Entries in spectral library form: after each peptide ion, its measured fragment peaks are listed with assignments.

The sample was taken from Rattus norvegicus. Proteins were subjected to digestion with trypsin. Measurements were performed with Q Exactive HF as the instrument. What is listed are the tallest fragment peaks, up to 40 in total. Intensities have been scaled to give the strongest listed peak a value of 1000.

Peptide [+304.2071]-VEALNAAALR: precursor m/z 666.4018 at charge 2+
m/z: 1176.68, rel: 1000
m/z: 1331.80, rel: 848, annotation: prec
m/z: 1170.66, rel: 833
m/z: 1158.65, rel: 146
m/z: 175.12, rel: 122, annotation: y1
m/z: 928.52, rel: 106, annotation: y9
m/z: 799.48, rel: 98, annotation: y8
m/z: 902.53, rel: 91, annotation: b6
m/z: 1153.64, rel: 80
m/z: 1204.67, rel: 76
m/z: 110.07, rel: 75
m/z: 1199.66, rel: 61
m/z: 604.36, rel: 60, annotation: b3
m/z: 717.45, rel: 58, annotation: b4
m/z: 1102.63, rel: 50
m/z: 404.28, rel: 49, annotation: b1
m/z: 305.21, rel: 46, annotation: intact tag
m/z: 451.32, rel: 43
m/z: 230.17, rel: 40
m/z: 973.56, rel: 39, annotation: b7
m/z: 831.49, rel: 38, annotation: b5
m/z: 1099.62, rel: 34
m/z: 533.33, rel: 33, annotation: b2
m/z: 1044.60, rel: 33, annotation: b8
m/z: 1027.59, rel: 33
m/z: 323.23, rel: 33
m/z: 416.25, rel: 28
m/z: 376.29, rel: 27, annotation: a1
m/z: 615.36, rel: 24, annotation: y6
m/z: 548.37, rel: 22
m/z: 158.09, rel: 22, annotation: y1-NH3
m/z: 271.18, rel: 20, annotation: y2-NH3
m/z: 631.41, rel: 20
m/z: 1183.66, rel: 19
m/z: 136.08, rel: 19
m/z: 359.23, rel: 18
m/z: 233.18, rel: 17
m/z: 903.46, rel: 17
m/z: 835.59, rel: 16
m/z: 501.31, rel: 16, annotation: y5
Posterior probability: 0.99